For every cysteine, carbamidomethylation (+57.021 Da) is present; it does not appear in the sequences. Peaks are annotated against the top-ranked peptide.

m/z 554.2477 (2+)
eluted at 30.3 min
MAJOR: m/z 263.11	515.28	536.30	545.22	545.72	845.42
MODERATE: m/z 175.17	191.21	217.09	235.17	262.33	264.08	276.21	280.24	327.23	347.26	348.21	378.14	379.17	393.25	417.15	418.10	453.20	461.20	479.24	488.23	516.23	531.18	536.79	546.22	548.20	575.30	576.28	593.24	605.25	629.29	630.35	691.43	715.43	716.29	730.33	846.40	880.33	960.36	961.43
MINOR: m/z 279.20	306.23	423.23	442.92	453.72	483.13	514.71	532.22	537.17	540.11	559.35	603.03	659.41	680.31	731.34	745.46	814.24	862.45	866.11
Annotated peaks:
235.17,a2
263.11,b2
276.21,y2
347.26,y3
378.14,b3
379.17,b3 isotope
423.23,y8++
461.20,b4-H2O
479.24,b4
515.28,y5
516.23,y5 isotope
545.22,precursor-H2O++
575.30,b5-H2O
576.28,b5-NH3
593.24,b5
629.29,y6
630.35,y6 isotope
730.33,y7
731.34,y7 isotope
845.42,y8
846.40,y8 isotope
960.36,y9
961.43,b9
Suggested sequence: FDDTNPAAEK
Estimated confidence: near certain
Modified residues: none; Calculated mass: 1106.4880 Da; Precursor mass error: -6.5 ppm; Share of listed intensity explained: 59%; Bonds covered: 8 of 9; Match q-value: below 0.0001; Neutral mass: 1106.481 Da; Residues whose order the peaks leave open: P6-A7

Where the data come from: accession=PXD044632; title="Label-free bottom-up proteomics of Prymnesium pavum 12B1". The origin of the sample is Prymnesium parvum. Recorded for this sample: strain: 12B1; material: lyophilized cell pellet; extract: tryptic peptides (urea/SDS lysate). Protein digestion was performed with trypsin. Acquired on Orbitrap Fusion with CID. Fragments were measured at unit resolution, so match them within 0.5 m/z.